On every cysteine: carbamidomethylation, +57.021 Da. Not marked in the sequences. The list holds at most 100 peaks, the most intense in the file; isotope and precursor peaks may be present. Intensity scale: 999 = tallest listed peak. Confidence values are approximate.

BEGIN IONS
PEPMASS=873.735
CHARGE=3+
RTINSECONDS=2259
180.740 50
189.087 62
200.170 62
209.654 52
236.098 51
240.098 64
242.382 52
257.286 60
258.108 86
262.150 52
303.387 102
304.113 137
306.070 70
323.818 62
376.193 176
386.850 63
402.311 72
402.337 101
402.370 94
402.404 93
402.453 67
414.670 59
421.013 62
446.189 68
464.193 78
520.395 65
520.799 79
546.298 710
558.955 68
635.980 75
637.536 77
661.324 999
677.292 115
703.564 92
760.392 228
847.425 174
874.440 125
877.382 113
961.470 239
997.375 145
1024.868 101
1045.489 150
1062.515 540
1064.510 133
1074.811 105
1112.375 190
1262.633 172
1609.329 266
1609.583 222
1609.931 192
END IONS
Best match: STSSTTSGTSNASSTSLTNSVN(deam)GINSR
Probability: 90%
Formula: C100H171N33O49; Calculated monoisotopic mass: 2618.1903 Da; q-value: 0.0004; Protein match: Sly1-related (A0A3Q0KII1); Protein positions: 669-695; Organism: Schistosoma mansoni; Neutral mass: 2618.183 Da; Residues the ladder does not order: S1-T2, S3-T5, T6-T15, S16-L17, G23-I24, S26-R27
Explained peaks: [(262.150, "y2 +SR"), (376.193, "y3 +N"), (546.298, "y5 +GI"), (661.324, "y6 +N(deam)"), (760.392, "y7 +V"), (847.425, "y8 +S"), (961.470, "y9 +N"), (1062.515, "y10 +T"), (1262.633, "y12 +SL"), (189.087, "b2 +ST"), (464.193, "b5 +SST"), (1045.489, "y10-17"), (258.108, "b3-18"), (446.189, "b5-18")]

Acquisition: The sample was prepared from Schistosoma mansoni. Experimental condition: material: esophageal fragment of adult worm; time: adult, 45 days after mouse infection. Proteins were cut into peptides with trypsin. Measured on Q Exactive HF.